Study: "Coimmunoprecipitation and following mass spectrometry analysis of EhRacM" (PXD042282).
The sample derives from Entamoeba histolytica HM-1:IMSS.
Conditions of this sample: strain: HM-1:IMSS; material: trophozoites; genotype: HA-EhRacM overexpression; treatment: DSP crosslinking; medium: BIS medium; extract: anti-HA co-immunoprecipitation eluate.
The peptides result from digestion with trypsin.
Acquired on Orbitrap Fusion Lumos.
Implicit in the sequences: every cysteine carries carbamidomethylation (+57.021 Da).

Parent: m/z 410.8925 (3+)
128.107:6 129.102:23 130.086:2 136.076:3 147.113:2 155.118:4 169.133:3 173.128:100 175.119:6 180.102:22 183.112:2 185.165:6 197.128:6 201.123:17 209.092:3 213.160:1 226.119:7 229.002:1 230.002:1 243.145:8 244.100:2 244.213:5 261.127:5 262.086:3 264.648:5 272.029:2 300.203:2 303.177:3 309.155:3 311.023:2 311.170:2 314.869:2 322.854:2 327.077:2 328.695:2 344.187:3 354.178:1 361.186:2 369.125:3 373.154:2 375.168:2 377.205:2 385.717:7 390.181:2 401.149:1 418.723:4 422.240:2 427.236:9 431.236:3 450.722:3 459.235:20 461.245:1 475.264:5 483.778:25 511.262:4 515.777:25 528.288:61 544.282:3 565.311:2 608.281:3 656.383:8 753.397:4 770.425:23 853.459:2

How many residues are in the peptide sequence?
Peptide length = 10 residues.

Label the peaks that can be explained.
y1	175.119
y2	303.177
y3	431.236
y4	528.288
y4++	264.648
y5	656.383
y5++	328.695
y6	770.425
y6++	385.717
y7++	459.235
y8++	515.777
y8+++	344.187
y9++	565.311
b2	201.123
b4	461.245
y4-NH3	511.262
y6-NH3	753.397
y6-NH3++	377.205
y7-CH4SO	853.459
y7-CH4SO++	427.236
y7-NH3++	450.722
y8-CH4SO++	483.778
b2-H2O	183.112
a2	173.128
int(VL-CO)	185.165
int(VL)	213.160
int(PQ)	226.119
int(NK)	243.145
int(LM[Oxidation])	261.127
int(M[Oxidation]N)	262.086
int(PQQ)	354.178
int(LM[Oxidation]N)	375.168
int(M[Oxidation]NK)	390.181

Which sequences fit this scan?
TVLM[Oxidation]NKPQQR (confidence 99%)